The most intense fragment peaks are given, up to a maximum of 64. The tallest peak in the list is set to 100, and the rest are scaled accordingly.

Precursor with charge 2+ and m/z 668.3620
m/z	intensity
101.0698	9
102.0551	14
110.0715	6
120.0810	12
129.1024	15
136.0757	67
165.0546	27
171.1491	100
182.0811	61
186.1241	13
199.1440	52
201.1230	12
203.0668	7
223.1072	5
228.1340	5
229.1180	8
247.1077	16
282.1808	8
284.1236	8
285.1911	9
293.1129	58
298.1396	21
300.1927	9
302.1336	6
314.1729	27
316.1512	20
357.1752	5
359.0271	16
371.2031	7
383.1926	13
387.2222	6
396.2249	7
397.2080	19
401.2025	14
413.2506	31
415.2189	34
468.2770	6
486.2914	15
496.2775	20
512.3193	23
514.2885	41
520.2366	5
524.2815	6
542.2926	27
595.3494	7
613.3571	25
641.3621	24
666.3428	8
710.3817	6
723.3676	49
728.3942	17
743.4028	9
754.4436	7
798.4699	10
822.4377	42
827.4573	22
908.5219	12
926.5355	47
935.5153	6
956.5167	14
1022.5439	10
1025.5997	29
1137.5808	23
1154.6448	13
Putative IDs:
1) VVDSLVGKQVEY (confident)
Modified residues: none
Elemental formula: C60H98N14O20
Calculated mass: 1334.7082 Da
Precursor error: +0.9 ppm
Intensity explained: 77%
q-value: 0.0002
Taxon: Homo sapiens
Stretches of unproven order: none
Peak annotations: 182.0811 (y1), 666.3428 (y5), 723.3676 (y6), 822.4377 (y7), 935.5153 (y8), 1022.5439 (y9), 1137.5808 (y10), 199.1440 (b2), 314.1729 (b3), 401.2025 (b4), 514.2885 (b5), 613.3571 (b6), 798.4699 (b8), 926.5355 (b9), 1025.5997 (b10), 1154.6448 (b11), 293.1129 (y2-H2O), 520.2366 (y4-H2O), 383.1926 (b4-H2O), 496.2775 (b5-H2O), 595.3494 (b6-H2O), 908.5219 (b9-H2O), 171.1491 (a2), 486.2914 (a5), 186.1241 (internal GK), 201.1230 (internal SL), 203.0668 (internal DS), 228.1340 (internal QV), 229.1180 (internal VE), 282.1808 (internal SLV-H2O), 284.1236 (internal VDS-H2O), 285.1911 (internal VGK), 298.1396 (internal DSL-H2O), 300.1927 (internal SLV), 302.1336 (internal VDS), 316.1512 (internal DSL), 357.1752 (internal QVE), 413.2506 (internal VGKQ), 415.2189 (internal VDSL), 101.0698 (imm Q), 102.0551 (imm E), 136.0757 (imm Y)

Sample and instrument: The sample material stems from Homo sapiens. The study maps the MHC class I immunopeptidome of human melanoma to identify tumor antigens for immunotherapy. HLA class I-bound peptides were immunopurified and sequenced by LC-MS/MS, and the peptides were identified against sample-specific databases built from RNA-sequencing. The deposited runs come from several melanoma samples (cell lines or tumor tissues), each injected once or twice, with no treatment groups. Recorded for this sample: extract: MHC class I immunoprecipitated peptides. Measurement was carried out with no protease digestion. The mass spectrometer used for acquisition was orbitrap.